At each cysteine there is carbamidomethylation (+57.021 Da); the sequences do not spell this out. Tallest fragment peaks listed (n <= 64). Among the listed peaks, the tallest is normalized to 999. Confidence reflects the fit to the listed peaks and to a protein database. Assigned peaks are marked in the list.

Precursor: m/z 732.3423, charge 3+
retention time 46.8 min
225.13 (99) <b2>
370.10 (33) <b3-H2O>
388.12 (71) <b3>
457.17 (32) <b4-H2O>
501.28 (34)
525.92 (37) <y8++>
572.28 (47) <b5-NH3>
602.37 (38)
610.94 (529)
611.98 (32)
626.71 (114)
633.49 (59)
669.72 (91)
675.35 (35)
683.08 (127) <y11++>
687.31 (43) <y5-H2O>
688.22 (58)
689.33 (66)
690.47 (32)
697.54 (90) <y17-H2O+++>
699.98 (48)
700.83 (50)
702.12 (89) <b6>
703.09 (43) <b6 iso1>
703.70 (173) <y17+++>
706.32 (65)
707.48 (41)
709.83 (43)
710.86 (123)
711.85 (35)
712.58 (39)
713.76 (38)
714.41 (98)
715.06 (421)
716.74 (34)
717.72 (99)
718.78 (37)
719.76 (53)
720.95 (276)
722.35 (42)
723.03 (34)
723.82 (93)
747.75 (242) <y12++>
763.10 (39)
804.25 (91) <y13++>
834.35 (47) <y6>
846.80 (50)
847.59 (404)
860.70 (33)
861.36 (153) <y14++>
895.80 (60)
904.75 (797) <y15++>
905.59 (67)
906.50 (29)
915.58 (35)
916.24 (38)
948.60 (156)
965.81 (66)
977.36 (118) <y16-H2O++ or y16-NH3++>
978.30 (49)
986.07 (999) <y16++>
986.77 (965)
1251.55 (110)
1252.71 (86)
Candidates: {"SHYSNIEANESEEVRQFR": "strong, 90%"}
Mods: none
Molecular formula: C92H139N29O34
Monoisotopic mass: 2194.0039 Da
Share of listed intensity explained: 40%
Protein match: Calpain small subunit 1 (Capns1, O88456)
Taxon: Mus musculus
Residues the ladder does not order: A8-E10, S11-E12, E13-R18

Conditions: The sample was obtained from Mus musculus. Conditions of this sample: strain: C57BL/6J; material: soleus muscle; treatment: hypergravity. Digestion enzyme: trypsin. Recorded on LTQ Orbitrap Elite. Fragment tolerance: 0.5 m/z.